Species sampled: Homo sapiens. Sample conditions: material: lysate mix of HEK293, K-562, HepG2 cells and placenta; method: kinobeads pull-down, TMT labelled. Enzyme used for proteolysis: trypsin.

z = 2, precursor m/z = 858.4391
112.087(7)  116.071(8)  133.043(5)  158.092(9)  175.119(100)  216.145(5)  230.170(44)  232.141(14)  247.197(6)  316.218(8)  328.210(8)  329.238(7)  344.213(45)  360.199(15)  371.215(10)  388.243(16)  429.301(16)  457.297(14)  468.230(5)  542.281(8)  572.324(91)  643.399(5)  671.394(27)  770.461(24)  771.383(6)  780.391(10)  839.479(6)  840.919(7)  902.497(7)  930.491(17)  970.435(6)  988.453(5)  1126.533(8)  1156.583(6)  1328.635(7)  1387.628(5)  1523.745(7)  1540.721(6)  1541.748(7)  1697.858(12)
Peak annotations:
mz,ion
175.119,y1
388.243,y3
344.213,b1
457.297,b2
572.324,b3
671.394,b4
770.461,b5
930.491,b6
1156.583,b8
1328.635,b10
1541.748,b12
771.383,b12^2
158.092,y1-NH3
371.215,y3-NH3
542.281,y5-H2O
1126.533,y10-H2O
1523.745,b12-H2O
316.218,a1
429.301,a2
643.399,a4
902.497,a6
112.087,imm. R-NH3
133.043,imm. C(cam)
230.170,whole tag
Candidate: [+229.1629]-NIDVVC[+57.0215]PEGDGRR (confidence 99%)
PTMs: a TMT 6/10/11-plex tag on the N-terminus and carbamidomethylation on C6
Elemental formula: C67[13C]4H119N22[15N]O24S
Intensity explained: 80%
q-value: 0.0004
From protein: Protease 1 (P15636)
Specificity: one end was not made by the enzyme
Order taken from the database: P7-E8, G9-D10, G11-R12